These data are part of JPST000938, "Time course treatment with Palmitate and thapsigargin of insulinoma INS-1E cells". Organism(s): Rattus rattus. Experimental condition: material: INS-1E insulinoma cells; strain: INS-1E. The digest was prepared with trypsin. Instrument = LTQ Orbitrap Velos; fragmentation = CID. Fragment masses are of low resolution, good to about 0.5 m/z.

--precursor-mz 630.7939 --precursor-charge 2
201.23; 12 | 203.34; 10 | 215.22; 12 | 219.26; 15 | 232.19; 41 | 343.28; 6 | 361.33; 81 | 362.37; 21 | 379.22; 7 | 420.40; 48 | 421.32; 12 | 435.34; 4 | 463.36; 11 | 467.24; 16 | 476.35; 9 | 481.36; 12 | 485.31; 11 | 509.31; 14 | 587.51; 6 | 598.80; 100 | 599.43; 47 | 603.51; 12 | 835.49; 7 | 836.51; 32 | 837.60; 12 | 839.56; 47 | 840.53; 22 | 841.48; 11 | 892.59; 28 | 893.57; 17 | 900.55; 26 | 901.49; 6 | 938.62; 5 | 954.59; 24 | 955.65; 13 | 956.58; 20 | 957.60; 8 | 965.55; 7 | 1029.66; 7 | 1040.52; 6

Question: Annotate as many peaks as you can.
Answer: 232.19 is y2 +GR; 361.33 is y3 +E; 476.35 is y4 +D; 362.37 is b1 +(+304.21)-G; 509.31 is b2 +F; 900.55 is b5 +M(+15.99)ED; 1029.66 is b6 +E; 215.22 is y2-NH3; 343.28 is y3-H2O; 481.36 is a2; 901.49 is b5 isotope

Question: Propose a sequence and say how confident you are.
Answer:
1. (+304.21)-GFM(+15.99)EDEGR (99%)

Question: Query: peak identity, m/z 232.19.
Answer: The ion y2 gives the peak at m/z 232.19; it corresponds to the last 2 residues (GR), charge 1+.

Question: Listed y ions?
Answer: y2, y3 and y4.